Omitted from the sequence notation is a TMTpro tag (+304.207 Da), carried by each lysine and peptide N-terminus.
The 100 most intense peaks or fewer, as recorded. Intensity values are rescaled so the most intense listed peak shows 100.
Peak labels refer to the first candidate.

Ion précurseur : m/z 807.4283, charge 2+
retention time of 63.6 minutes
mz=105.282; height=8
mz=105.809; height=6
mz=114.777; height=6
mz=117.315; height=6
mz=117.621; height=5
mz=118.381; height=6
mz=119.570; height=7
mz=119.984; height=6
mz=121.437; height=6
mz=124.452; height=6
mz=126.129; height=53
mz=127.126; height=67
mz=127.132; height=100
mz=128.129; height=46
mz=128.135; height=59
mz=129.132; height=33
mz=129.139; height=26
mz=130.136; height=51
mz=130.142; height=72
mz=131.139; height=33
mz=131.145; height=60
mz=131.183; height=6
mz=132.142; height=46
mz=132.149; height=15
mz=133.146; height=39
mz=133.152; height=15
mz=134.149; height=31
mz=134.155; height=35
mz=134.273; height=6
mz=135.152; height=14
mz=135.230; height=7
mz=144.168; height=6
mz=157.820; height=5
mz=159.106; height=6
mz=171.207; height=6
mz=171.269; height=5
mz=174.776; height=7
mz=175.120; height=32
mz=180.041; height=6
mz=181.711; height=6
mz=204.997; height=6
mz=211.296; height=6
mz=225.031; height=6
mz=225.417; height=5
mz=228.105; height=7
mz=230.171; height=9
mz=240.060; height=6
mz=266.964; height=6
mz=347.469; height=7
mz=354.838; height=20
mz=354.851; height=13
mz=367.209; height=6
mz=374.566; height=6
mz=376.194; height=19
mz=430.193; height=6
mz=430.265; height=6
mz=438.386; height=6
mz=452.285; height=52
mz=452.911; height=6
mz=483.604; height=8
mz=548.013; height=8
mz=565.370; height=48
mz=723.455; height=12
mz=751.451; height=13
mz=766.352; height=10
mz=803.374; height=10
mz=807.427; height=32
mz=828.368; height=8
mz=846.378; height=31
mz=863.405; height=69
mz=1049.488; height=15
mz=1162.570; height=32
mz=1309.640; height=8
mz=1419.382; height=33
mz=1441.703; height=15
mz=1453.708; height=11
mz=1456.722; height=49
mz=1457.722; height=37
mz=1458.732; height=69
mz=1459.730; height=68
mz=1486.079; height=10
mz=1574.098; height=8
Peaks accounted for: 175.12: y1, 376.19: y3, 766.35: y7, 863.41: y8, 1049.49: y9, 1162.57: y10, 452.29: b1, 565.37: b2, 751.45: b3, 846.38: y8-NH3, 723.46: a3, 807.43: p 2+, 126.13: reporter, 127.13: reporter, 127.13: reporter, 128.13: reporter, 128.14: reporter, 129.13: reporter, 129.14: reporter, 130.14: reporter, 130.14: reporter, 131.14: reporter, 131.15: reporter, 132.14: reporter, 132.15: reporter, 133.15: reporter, 133.15: reporter, 134.15: reporter, 134.16: reporter, 135.15: reporter
Best hit: FLWPGFGENSR
Posterior probability: 99%
Elemental formula: C70[13C]7H109N17[15N]2O19; Theoretical neutral mass: 1612.8323 Da; Precursor error: +6.1 ppm; Bonds covered: 6 of 10; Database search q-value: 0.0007; From protein: Phosphoenolpyruvate carboxykinase, cytosolic [GTP] (Pck1, Q9Z2V4); Measured neutral mass: 1612.842 Da

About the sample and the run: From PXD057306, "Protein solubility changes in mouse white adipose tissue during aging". Taxon: Mus musculus. Conditions of this sample: run type: fraction series; material: white adipose tissue; fraction: basic pH reverse phase fraction 12. Proteolysis: trypsin. Fragmentation was carried out by HCD, with Q Exactive HF as the instrument.